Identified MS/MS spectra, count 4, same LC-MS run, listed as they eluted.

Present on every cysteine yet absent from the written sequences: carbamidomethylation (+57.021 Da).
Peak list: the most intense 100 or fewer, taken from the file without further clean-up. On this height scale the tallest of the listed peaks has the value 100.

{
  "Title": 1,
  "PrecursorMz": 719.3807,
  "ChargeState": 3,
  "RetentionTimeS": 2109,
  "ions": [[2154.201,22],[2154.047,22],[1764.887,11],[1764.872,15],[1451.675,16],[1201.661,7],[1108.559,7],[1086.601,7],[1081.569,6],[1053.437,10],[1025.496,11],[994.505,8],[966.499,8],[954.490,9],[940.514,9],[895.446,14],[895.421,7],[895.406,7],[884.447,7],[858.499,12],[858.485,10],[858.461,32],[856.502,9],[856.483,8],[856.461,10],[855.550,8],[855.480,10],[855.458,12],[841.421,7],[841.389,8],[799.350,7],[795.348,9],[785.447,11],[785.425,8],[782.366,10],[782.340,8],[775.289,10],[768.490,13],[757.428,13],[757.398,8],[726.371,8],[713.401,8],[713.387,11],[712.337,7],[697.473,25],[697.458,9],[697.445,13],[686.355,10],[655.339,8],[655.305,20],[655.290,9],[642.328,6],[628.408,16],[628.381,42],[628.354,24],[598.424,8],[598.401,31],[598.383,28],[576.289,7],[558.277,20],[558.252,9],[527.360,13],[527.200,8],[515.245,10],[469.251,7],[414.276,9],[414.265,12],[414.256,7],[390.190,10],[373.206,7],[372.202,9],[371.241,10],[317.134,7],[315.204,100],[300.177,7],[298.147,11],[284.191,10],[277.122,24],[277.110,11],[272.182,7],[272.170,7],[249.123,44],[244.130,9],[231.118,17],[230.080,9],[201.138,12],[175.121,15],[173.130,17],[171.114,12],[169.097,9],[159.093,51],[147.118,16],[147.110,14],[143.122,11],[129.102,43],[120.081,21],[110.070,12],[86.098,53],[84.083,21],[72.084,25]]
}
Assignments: 86.098: L/I immonium | 120.081: F immonium | 129.102: y1-H2O | 147.110: y1 | 159.093: W immonium | 249.123: a2 | 277.122: b2 | 315.204: y3 | 414.276: y4 | 527.360: y5 | 558.277: b9(2+) | 576.289: b4 | 598.401: y6 | 686.355: b5-H2O | 697.458: y7 | 713.387: p-H2O(3+) | 768.490: y8 | 940.514: y18(2+)
Putative peptide: EFLWKPENADASAVALVPAK
Posterior probability: 99%
Chemical formula: C100H154N24O29
Share of listed intensity explained: 33%
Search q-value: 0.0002

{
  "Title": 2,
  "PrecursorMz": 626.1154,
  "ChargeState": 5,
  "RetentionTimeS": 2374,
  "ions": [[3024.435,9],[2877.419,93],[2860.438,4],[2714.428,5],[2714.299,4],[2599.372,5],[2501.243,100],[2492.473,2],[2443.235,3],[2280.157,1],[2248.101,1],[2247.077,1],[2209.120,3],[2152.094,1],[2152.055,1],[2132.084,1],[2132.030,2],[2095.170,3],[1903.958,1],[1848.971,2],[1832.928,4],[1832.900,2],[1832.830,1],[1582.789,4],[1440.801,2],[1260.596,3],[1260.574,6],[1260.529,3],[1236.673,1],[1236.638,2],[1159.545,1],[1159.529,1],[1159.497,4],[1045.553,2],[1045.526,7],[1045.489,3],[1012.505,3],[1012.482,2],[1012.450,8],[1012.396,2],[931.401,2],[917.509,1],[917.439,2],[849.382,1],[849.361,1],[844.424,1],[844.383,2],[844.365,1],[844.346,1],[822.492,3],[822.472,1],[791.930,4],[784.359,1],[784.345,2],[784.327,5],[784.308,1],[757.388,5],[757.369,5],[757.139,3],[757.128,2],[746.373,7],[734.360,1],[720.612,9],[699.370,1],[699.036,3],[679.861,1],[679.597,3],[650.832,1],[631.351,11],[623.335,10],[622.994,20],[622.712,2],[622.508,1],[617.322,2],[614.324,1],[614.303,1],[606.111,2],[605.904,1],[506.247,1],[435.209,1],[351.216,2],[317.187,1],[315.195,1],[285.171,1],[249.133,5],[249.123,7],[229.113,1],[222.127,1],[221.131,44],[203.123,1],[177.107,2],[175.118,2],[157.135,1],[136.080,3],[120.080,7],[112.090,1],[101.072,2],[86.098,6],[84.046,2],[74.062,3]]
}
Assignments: 84.046: Q-NH3 immonium | 86.098: L/I immonium | 101.072: Q immonium | 120.080: F immonium | 175.118: y1 | 221.131: a2 | 249.123: b2 | 506.247: internal-DRPH | 614.324: y4-NH3 | 622.508: p-H2O(5+) | 622.712: p-NH3(5+) | 622.994: y15(3+) | 631.351: y4 | 699.036: y17(3+) | 699.370: y17(3+) isotope | 746.373: y5 | 791.930: y13(2+) | 844.383: y6-NH3 | 917.439: b7 | 1045.526: y8 | 1260.574: b10 | 1848.971: y15-H2O | 2860.438: y23-H2O
Putative peptide: TFYDRPHDLDQRPVLLDAIDDWNRR
Posterior probability: 90%
Chemical formula: C138H208N42O42
Share of listed intensity explained: 27%
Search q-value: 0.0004
Protein's organism: Streptomyces globisporus

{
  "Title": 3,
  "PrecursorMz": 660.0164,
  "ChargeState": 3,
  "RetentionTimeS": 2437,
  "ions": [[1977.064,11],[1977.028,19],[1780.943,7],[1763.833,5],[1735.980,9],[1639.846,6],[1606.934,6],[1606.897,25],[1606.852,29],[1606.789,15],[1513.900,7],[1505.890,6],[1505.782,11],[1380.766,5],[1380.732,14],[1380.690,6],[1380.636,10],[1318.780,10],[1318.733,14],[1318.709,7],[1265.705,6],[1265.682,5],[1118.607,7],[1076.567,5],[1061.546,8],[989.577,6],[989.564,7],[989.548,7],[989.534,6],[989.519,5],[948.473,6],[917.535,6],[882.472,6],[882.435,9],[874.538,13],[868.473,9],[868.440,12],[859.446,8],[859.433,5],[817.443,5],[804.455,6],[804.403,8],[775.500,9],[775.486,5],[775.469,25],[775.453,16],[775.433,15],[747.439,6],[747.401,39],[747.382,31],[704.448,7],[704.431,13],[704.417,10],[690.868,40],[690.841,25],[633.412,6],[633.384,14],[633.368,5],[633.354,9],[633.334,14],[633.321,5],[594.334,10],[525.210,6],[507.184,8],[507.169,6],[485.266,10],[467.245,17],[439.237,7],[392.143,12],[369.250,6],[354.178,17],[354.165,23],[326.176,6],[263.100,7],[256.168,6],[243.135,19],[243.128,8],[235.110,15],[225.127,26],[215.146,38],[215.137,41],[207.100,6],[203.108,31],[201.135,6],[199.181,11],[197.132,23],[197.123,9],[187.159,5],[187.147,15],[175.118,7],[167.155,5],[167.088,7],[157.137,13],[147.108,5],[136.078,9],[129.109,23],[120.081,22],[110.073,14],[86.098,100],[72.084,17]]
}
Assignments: 86.098: L/I immonium | 120.081: F immonium | 215.137: a2 | 225.127: b2-H2O | 243.135: b2 | 354.165: b3-H2O | 392.143: internal-DFE | 467.245: b4-H2O | 485.266: b4 | 507.169: internal-DFED | 633.334: y12(2+) | 633.384: y6 | 690.841: y13(2+) | 704.431: y7 | 747.401: y14(2+) | 775.469: y8 | 859.446: y16-H2O(2+) | 868.473: y16(2+) | 874.538: y9 | 989.519: p(2+) | 989.564: y10 | 1118.607: y11 | 1265.682: y12 | 1380.690: y13 | 1606.852: y15
Putative peptide: ELELIDFEDVAASGLTKK
Posterior probability: 99%
Chemical formula: C88H144N20O31
Share of listed intensity explained: 38%
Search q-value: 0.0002
Protein's organism: Streptomyces globisporus

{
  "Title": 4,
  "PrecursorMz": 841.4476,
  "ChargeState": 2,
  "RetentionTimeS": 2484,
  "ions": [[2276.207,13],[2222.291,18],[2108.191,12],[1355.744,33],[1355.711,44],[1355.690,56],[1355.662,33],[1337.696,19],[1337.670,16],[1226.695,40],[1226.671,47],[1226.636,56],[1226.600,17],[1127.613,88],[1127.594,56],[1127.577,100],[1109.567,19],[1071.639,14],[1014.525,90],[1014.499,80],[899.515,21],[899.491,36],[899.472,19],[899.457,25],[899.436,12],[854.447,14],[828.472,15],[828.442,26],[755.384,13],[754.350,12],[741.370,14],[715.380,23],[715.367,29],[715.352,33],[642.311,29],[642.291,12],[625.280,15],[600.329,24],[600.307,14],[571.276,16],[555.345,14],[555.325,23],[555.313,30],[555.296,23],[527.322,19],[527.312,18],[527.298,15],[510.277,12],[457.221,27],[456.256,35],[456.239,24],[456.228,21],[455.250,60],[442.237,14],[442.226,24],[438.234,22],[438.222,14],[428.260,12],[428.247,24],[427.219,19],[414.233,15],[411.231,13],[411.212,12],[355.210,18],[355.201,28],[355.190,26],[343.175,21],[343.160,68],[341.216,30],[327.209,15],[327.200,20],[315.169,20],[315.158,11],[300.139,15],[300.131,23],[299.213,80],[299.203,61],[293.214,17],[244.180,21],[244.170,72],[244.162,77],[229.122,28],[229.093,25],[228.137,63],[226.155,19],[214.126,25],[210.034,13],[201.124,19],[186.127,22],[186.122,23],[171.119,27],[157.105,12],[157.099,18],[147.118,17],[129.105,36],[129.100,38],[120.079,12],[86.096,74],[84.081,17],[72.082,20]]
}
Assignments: 72.082: V immonium | 84.081: K-NH3 immonium | 86.096: L/I immonium | 226.155: y2-H2O | 228.137: b3 | 244.162: y2 | 327.200: b4 | 343.160: internal-IDN | 355.201: y3-H2O | 428.247: a5 | 438.234: b5-H2O | 456.239: b5 | 555.296: y10-H2O(2+) | 555.313: b6 | 600.329: y5 | 715.367: y6 | 828.442: y7 | 854.447: b9 | 899.491: y8 | 1014.499: y9 | 1109.567: y10-H2O | 1127.594: y10 | 1226.671: y11 | 1337.696: y12-H2O | 1355.711: y12
Putative peptide: IGGVEVLDAIDNLEPK
Posterior probability: 99%
Chemical formula: C74H124N18O26
Share of listed intensity explained: 31%
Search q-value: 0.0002
Protein's organism: Streptomyces globisporus

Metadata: Taxon: Streptomyces globisporus. Sample details: material: mycelium; setting: rhizosphere isolate of wild medicinal plants; medium: ISP-4 broth; time: 3 days growth; extract: intracellular proteins, tryptic digest. The proteins underwent trypsin digestion. Acquisition instrument: TripleTOF 5600.